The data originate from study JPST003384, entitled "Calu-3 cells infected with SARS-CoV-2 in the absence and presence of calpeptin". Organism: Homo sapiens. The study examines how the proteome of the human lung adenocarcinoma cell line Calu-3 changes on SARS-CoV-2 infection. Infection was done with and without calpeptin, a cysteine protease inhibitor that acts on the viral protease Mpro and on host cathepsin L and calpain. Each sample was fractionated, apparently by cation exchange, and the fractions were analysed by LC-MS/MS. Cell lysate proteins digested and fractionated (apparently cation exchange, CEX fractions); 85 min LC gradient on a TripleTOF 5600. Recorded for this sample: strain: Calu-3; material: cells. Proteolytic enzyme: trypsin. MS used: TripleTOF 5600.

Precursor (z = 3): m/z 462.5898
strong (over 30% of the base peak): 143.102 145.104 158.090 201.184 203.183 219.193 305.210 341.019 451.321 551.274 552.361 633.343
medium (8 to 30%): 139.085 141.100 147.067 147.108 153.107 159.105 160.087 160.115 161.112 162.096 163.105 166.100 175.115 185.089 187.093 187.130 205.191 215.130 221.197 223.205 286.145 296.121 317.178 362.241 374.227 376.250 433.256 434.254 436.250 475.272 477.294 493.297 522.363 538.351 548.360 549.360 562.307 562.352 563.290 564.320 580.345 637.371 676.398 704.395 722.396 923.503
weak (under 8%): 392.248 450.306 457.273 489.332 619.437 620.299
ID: [iTRAQ8plex]-MDPTDAK[iTRAQ8plex] (prob. 0.90)
Chemical formula: C45[13C]14H100N14[15N]2O19S; Monoisotopic mass: 1384.7482 Da; Mass error: -0.4 ppm; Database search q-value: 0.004; Organism: Homo sapiens; Residues the ladder does not order: P3-T4
Peak labels:
m/z 451.321: y1
m/z 551.274: b2
m/z 305.210: intact tag
m/z 436.250: b1
m/z 522.363: y2
m/z 637.371: y3